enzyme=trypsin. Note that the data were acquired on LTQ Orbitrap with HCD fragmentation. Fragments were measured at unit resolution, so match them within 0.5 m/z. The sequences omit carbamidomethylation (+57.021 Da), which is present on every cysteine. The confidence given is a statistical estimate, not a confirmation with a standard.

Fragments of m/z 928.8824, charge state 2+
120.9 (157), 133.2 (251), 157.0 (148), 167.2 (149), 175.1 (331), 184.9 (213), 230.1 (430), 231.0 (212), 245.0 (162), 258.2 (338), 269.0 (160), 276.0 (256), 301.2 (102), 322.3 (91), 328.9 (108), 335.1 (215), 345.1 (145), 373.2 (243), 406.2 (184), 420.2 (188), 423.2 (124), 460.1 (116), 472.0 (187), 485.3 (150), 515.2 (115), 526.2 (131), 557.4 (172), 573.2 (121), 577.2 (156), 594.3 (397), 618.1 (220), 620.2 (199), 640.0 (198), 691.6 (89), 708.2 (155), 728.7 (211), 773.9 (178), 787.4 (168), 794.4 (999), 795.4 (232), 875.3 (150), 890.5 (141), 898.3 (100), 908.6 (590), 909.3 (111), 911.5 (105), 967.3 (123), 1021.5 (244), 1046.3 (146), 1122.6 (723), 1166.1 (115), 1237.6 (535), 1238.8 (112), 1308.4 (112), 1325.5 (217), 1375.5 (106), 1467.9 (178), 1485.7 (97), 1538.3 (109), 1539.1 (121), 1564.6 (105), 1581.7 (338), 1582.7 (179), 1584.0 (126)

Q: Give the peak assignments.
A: {"794.4": "y7", "1122.6": "y10", "908.6": "y8", "1237.6": "y11", "594.3": "y5", "1581.7": "y14", "258.2": "b2-H2O", "175.1": "y1", "276.0": "b2", "133.2": "a1", "1021.5": "y9", "373.2": "b3", "795.4": "y7 isotope", "335.1": "y2", "620.2": "b5", "406.2": "y3", "1582.7": "y14 isotope", "577.2": "y5-NH3", "345.1": "a3", "890.5": "y8-H2O", "515.2": "b4-H2O", "1238.8": "y11 isotope"}

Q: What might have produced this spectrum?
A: CDPCSDTLNSLSTACR
Conf.: 99%

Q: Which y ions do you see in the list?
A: y1, y2, y3, y5, y7, y8, y9, y10, y11 and y14.

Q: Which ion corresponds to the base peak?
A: The peak at m/z 794.4 is the ion y7, which here means the last 7 residues (SLSTACR), charge 1+.